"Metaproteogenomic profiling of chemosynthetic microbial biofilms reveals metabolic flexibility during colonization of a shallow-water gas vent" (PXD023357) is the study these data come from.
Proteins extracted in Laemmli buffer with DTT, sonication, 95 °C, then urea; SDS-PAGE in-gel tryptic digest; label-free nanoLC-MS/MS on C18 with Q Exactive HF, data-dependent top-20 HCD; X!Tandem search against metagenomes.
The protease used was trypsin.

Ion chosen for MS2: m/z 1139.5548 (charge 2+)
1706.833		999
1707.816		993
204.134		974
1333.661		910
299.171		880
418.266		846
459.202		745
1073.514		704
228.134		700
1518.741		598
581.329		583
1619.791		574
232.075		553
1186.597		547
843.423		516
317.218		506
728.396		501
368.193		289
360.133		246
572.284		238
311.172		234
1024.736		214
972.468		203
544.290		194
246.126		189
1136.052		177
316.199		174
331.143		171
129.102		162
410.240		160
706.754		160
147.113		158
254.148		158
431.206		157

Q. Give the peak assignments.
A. 1706.833 [y15], 204.134 [y2], 1333.661 [y11], 299.171 [b4], 418.266 [y4], 459.202 [b5], 1073.514 [y9], 228.134 [b3], 1518.741 [y13], 581.329 [y5], 1619.791 [y14], 232.075 [int(AC(cam))], 1186.597 [y10], 843.423 [y7], 317.218 [y3], 728.396 [y6], 572.284 [b6], 972.468 [y8], 544.290 [a6], 331.143 [int(VAC(cam))], 129.102 [y1-H2O], 147.113 [y1], 431.206 [a5]

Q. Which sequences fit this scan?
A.
1. GAVAC(cam)ISTGQFLTEDFYTLGK (0.99)

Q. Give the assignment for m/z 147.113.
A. Peak m/z 147.113 -> y1: the last residue (K), charge 1+.

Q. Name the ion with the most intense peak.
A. m/z 1706.833 represents y15, namely the last 15 residues (STGQFLTEDFYTLGK), charge 1+.

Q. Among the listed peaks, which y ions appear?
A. y1, y2, y3, y4, y5, y6, y7, y8, y9, y10, y11, y13, y14 and y15.

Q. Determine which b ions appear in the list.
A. b3, b4, b5 and b6.